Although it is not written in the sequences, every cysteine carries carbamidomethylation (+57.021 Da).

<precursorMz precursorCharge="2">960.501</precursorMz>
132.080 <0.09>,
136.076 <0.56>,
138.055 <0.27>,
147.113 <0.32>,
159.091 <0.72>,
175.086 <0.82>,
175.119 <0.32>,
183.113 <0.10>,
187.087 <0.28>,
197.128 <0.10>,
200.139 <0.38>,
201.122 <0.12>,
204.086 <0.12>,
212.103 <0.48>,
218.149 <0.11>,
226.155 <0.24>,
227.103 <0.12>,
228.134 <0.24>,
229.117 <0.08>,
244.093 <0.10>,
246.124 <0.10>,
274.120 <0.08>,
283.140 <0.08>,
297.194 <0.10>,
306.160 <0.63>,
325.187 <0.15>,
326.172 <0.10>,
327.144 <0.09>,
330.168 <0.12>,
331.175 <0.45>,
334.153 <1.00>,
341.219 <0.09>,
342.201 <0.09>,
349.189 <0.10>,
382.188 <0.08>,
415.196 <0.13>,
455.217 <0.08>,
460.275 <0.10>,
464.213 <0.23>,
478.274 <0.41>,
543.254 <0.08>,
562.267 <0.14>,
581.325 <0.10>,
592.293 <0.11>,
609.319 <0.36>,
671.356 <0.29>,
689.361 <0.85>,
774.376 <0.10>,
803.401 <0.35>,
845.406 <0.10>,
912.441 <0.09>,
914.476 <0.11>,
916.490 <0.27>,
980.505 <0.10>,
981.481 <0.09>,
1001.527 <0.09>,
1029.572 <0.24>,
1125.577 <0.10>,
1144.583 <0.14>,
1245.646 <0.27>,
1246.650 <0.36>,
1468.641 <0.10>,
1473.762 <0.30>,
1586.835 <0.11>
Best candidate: FWLDITDLLNPKDW(ox)K
Confidence: 70%
Other contenders: FWIDITDLLNPKDW(ox)K [20%]
I/L variants: identical fragment masses.
Measured neutral mass: 1918.987 Da
Ions assigned, taking the likeliest candidate: 147.11 = y1+ +K | 349.19 = y2+ +W(ox) | 464.21 = y3+ +D | 689.36 = y5+ +PK | 803.40 = y6+ +N | 916.49 = y7+ +L | 1029.57 = y8+ +L | 1144.58 = y9+ +D | 1245.65 = y10+ +T | 1473.76 = y12+ +DI | 1586.84 = y13+ +L | 334.15 = b2+ +FW | 562.27 = b4+ +LD | 331.18 = y2-H2O+ | 671.36 = y5-H2O+ | 306.16 = a2+ | 200.14 = int. LN-CO | 201.12 = int. LD-CO | 212.10 = int. NP | 226.16 = int. PK | 228.13 = int. LN | 229.12 = int. LD | 325.19 = int. LNP | 330.17 = int. DIT | 341.22 = int. LLN | 342.20 = int. LDI | 415.20 = int. WLD | 543.25 = int. PKDW(ox) | 159.09 = immonium W | 1246.65 = y10+ isotope

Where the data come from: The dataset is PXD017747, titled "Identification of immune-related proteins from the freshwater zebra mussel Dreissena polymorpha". The sample under study is from Dreissena polymorpha. Digestion enzyme: trypsin. The experiment used Q Exactive HF as its mass spectrometer.